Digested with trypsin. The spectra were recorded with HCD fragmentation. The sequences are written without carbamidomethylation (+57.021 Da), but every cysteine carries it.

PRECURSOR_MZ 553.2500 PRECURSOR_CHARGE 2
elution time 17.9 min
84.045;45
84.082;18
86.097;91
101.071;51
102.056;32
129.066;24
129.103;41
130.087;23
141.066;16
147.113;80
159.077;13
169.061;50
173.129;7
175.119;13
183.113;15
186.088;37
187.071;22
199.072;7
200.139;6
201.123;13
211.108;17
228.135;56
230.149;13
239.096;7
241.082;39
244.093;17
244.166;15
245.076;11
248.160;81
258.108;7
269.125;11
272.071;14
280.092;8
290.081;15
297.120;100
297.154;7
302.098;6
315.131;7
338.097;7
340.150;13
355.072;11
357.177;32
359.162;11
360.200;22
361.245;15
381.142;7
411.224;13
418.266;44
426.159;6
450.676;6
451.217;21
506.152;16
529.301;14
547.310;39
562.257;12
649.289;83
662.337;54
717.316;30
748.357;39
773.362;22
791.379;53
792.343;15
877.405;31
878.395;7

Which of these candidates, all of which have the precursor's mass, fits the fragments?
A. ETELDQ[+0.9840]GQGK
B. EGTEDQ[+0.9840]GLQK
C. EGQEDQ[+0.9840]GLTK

Option C, EGQEDQ[+0.9840]GLTK. Totals of matched b and y ions: 1 for A, 2 for B and 9 for C.

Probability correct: 90%
Explained peaks:
84.045 → E-H2O immonium
84.082 → K-NH3 immonium
86.097 → L/I immonium
101.071 → Q immonium
102.056 → a1
129.103 → y1-H2O
130.087 → y1-NH3
147.113 → y1
159.077 → a2
169.061 → b2-H2O
186.088 → internal GQ
187.071 → b2
230.149 → y2-H2O
245.076 → internal ED
248.160 → y2
258.108 → internal QE
297.120 → b3-H2O
302.098 → internal DQ[+0.9840]G
315.131 → b3
361.245 → y3
418.266 → y4
426.159 → b4-H2O
451.217 → y8-H2O²⁺
529.301 → y5-H2O
547.310 → y5
662.337 → y6
773.362 → y7-H2O
791.379 → y7